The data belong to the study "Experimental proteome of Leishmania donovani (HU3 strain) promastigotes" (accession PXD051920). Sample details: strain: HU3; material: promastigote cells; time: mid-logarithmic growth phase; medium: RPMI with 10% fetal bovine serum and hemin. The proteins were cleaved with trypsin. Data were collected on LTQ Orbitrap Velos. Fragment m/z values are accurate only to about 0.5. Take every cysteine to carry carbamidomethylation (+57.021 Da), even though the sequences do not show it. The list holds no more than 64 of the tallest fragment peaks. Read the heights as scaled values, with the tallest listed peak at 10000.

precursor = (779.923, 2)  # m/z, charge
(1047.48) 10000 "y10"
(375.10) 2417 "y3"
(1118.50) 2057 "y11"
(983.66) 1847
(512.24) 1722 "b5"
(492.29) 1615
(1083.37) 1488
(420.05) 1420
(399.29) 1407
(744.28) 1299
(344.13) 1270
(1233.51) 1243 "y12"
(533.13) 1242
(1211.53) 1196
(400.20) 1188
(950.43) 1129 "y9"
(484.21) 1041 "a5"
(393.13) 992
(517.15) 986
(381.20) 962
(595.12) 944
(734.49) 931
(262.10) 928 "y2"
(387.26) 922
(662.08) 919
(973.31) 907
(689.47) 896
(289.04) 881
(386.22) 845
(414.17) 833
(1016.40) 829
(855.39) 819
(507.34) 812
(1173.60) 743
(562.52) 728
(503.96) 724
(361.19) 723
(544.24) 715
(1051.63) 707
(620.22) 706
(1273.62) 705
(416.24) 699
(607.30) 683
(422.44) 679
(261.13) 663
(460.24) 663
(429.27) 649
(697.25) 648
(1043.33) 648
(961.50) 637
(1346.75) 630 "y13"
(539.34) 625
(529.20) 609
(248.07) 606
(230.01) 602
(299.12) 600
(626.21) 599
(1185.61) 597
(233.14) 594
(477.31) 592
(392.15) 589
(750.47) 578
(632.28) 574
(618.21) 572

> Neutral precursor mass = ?
The m/z less the proton mass (1.00728), all multiplied by 2, is 1557.831 Da.

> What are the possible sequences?
#1 VLLDAPCSGTGIISR (high, 99%)